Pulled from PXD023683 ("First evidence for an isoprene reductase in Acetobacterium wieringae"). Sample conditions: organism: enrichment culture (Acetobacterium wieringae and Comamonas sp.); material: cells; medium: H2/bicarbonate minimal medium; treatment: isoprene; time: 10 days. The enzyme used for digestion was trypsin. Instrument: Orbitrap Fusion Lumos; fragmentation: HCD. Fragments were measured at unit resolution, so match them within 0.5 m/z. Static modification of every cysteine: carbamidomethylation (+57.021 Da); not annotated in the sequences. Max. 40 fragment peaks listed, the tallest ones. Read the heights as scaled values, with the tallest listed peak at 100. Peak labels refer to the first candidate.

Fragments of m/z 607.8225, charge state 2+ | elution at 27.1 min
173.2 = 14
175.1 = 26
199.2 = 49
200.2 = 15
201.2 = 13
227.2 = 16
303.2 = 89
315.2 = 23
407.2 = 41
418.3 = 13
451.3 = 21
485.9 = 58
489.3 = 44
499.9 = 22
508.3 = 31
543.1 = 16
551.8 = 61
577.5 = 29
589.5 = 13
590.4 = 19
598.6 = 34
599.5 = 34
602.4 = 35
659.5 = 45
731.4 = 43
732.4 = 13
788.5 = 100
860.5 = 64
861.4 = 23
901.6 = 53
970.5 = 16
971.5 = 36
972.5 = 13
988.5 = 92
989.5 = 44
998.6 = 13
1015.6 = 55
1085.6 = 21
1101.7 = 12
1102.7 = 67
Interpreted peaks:
m/z 175.1: y1
m/z 199.2: a2
m/z 227.2: b2
m/z 303.2: y2
m/z 418.3: y3
m/z 489.3: y4
m/z 598.6: parent-H2O^2
m/z 602.4: y5
m/z 731.4: y6
m/z 732.4: y6 iso1
m/z 860.5: y7
m/z 861.4: y7 iso1
m/z 970.5: y8-H2O
m/z 988.5: y8
m/z 989.5: y8 iso1
m/z 1101.7: y9
Sequence: IIQEEIADQR
Confidence in the match: very high, 99%
Modified residues: none
Elemental formula: C51H87N15O19
Monoisotopic mass: 1213.6303 Da
Observed mass: 1213.630 Da
Order taken from the database: none